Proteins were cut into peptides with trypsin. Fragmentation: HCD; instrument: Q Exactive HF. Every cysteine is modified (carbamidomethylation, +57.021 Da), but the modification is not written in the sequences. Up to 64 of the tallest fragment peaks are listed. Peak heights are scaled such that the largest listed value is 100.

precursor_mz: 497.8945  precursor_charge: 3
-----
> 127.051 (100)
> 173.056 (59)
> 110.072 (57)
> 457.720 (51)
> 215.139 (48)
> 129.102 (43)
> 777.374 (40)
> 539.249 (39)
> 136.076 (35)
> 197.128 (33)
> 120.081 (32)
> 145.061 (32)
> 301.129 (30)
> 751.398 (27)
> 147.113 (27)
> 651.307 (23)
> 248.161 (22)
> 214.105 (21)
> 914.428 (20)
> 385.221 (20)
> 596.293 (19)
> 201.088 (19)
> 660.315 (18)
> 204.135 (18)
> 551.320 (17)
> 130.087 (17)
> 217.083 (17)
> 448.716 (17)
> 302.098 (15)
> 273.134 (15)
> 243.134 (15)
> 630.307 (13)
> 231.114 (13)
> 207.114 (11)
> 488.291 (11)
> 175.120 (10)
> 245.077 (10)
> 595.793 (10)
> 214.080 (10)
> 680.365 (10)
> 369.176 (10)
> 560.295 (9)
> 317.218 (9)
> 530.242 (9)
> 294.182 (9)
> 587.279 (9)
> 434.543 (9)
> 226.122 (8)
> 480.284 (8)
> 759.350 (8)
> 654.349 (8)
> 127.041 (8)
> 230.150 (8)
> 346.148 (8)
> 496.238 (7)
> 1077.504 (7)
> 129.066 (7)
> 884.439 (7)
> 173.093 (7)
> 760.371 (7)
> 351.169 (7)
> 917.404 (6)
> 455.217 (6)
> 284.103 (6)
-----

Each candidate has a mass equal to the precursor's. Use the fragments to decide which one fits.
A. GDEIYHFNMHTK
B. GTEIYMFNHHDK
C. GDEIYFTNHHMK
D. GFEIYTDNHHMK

A.

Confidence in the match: 99%
Explained peaks: 173.056 = b2; 110.072 = immonium H; 457.720 = y7^2; 129.102 = y1-18; 777.374 = y6; 539.249 = y8^2; 136.076 = immonium Y; 120.081 = immonium F; 145.061 = a2; 301.129 = int YH; 147.113 = y1; 651.307 = y10-18^2; 248.161 = y2; 914.428 = y7; 385.221 = y3; 660.315 = y10^2; 130.087 = y1-17; 217.083 = int DE-28; 448.716 = y7-18^2; 302.098 = b3; 273.134 = int YH-28; 630.307 = y5; 245.077 = int DE; 595.793 = y9^2; 530.242 = y8-18^2; 587.279 = y9-17^2; 230.150 = y2-18; 1077.504 = y8
Likely interfering peptide: EIAEAYLGK, 2+, precursor 497.27. Ions: 204.135 = y2; 243.134 = b2; 317.218 = y3; 480.284 = y4; 551.320 = y5; 680.365 = y6; 751.398 = y7